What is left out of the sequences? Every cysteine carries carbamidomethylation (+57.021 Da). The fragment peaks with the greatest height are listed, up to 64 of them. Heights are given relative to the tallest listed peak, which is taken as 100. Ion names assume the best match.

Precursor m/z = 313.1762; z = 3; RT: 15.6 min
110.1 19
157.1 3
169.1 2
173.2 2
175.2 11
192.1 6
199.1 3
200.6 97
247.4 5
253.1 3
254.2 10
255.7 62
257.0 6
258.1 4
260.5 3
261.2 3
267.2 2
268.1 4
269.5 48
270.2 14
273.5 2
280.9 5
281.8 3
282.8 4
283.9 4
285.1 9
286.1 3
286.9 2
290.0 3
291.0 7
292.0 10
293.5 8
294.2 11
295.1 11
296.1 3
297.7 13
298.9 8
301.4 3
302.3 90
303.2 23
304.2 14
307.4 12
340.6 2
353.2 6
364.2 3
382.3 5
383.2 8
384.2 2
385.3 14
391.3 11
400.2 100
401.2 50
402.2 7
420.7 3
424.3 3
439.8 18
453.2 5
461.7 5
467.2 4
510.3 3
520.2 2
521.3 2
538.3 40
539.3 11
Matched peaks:
mz,ion
175.2,y1
303.2,y2
400.2,y3
200.6,y3++
391.3,y6++
254.2,b2
538.3,b4
285.1,y2-H2O
269.5,b4++ or y4++
383.2,b3-H2O or y3-NH3
307.4,prec-H2O+++
110.1,immonium H
539.3,b4 13C
Interpretation: RPFHPQR - 99%
Modifications: none | Formula: C42H64N16O9 | Precursor mass error: +2.7 ppm | Share of listed intensity explained: 47% | Cleavages seen: 5 of 6 | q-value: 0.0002 | From protein: Zinc chaperone Rv0106 (Rv0106, P9WPI5) | Protein positions: 244-250 | Precursor neutral mass: 936.507 Da | Stretches of unproven order: F3-H4

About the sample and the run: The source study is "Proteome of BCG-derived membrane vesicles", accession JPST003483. Taxon: Mycobacterium tuberculosis variant bovis BCG. The proteins had been digested by trypsin. Source instrument: LTQ Orbitrap Velos Pro. Fragments were measured at unit resolution, so match them within 0.5 m/z.